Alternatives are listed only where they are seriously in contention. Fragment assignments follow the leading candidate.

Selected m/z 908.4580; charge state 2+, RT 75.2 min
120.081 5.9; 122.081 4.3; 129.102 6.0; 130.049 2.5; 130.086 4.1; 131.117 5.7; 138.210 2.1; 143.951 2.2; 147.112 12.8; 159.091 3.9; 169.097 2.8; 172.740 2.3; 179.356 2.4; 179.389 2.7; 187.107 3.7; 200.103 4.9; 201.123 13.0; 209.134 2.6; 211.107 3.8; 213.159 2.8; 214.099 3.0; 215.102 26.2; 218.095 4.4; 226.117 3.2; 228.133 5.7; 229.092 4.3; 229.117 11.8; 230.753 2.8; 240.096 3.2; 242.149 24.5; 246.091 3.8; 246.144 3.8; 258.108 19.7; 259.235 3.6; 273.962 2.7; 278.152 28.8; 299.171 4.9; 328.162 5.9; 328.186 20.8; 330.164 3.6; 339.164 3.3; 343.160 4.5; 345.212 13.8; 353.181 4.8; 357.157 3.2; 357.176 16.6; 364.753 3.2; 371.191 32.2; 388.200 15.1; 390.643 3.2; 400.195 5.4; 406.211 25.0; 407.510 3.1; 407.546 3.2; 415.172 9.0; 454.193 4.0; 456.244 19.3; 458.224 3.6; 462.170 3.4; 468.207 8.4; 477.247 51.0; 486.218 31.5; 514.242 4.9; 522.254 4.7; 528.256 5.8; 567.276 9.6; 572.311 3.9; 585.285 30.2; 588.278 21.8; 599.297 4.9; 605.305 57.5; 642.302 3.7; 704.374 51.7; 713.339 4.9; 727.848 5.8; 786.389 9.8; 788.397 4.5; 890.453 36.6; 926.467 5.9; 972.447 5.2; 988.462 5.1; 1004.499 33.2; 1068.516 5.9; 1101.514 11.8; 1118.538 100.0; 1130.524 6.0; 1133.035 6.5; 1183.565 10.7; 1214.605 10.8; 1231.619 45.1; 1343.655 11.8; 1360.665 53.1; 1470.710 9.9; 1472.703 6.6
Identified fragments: 147.112 [y1 +K]; 278.152 [y2 +M]; 406.211 [y3 +Q]; 477.247 [y4 +A]; 605.305 [y5 +Q]; 704.374 [y6 +V]; 890.453 [y7 +W]; 1004.499 [y8 +N]; 1118.538 [y9 +N]; 1231.619 [y10 +I]; 1360.665 [y11 +E]; 215.102 [b2 +VD]; 328.186 [b3 +L]; 456.244 [b4 +Q]; 585.285 [b5 +E]; 129.102 [y1-H2O]; 130.086 [y1-NH3]; 388.200 [y3-H2O]; 588.278 [y5-NH3]; 1101.514 [y9-NH3]; 1214.605 [y10-NH3]; 1470.710 [y12-H2O]; 567.276 [b5-H2O]; 187.107 [a2]; 200.103 [internal QA]; 201.123 [internal DL-CO]; 228.133 [internal IN]; 229.092 [internal NN]; 229.117 [internal DL]; 240.096 [internal QE-H2O]; 242.149 [internal LQ]; 258.108 [internal QE]; 299.171 [internal VQA]; 328.162 [internal QAQ]; 353.181 [internal LQE-H2O]; 357.176 [internal DLQ]; 371.191 [internal LQE]; 400.195 [internal NWV]; 415.172 [internal NNW]; 486.218 [internal DLQE]; 514.242 [internal NNWV]; 528.256 [internal INNW]; 159.091 [Imm-W]
Match: VDLQEINNWVQAQMK
Confidence: 0.99
PTMs: none
Precursor mass error: +1.6 ppm
Matched intensity: 79%
Protein match: Pigment epithelium-derived factor (SERPINF1, Q95121)
Position in protein: 173-187
Observed mass: 1814.901 Da

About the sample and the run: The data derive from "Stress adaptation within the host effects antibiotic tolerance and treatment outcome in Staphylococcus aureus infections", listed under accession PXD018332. Species of origin: Staphylococcus aureus. Sample conditions: extract: insoluble protein fraction, trypsin digest. Digested with trypsin. Acquisition instrument: Q Exactive.